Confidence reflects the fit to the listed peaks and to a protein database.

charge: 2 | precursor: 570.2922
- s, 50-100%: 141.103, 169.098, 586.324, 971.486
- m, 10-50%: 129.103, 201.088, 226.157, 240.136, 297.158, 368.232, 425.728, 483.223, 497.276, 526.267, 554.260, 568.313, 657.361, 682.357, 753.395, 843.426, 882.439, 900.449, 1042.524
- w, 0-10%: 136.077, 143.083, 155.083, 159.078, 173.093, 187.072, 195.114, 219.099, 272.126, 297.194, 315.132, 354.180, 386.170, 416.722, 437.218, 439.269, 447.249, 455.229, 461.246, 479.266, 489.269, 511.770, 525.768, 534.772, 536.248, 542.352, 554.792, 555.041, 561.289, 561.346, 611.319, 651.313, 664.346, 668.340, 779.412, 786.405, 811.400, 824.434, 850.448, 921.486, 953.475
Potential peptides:
* PAAGGEAPKAAEA (secure, 99%)
Mods: none; Elemental formula: C48H78N14O18; Calculated monoisotopic mass: 1138.5619 Da; Cleavages seen: 12 of 12; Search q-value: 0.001
Peak assignments:
a2	141.10
internal-AA	143.08
internal-GE-CO	159.08
b2	169.10
internal-GE	187.07
y2-H2O	201.09
y2	219.10
internal-PK	226.16
b3	240.14
y3-H2O	272.13
b4	297.16
internal-APK	297.19
internal-AGGE	315.13
b5	354.18
internal-APKA	368.23
b10-H2O^2+	416.72
b10^2+	425.73
a6	455.23
b11^2+	461.25
b6	483.22
y5	489.27
internal-PKAAE	497.28
b12^2+	525.77
a7	526.27
b7-H2O	536.25
b7	554.26
parent-H2O^2+	561.29
y6-H2O	568.31
y6	586.32
b8	651.31
y7	657.36
b9	779.41
y8	786.41
y9	843.43
b10	850.45
y10-H2O	882.44
y10	900.45
b11	921.49
y11-H2O	953.48
y11	971.49
y12	1042.52

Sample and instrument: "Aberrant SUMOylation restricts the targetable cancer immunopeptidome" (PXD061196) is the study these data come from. Sample from Homo sapiens. The sample: strain: Karpas-1106P; material: cells (cell line); health: primary mediastinal large B-cell lymphoma; extract: HLA class-I bound peptides (W6/32 immunopurification). The peptides went into the measurement without being digested by a protease. Tandem mass spectra were obtained on Q Exactive by means of HCD fragmentation.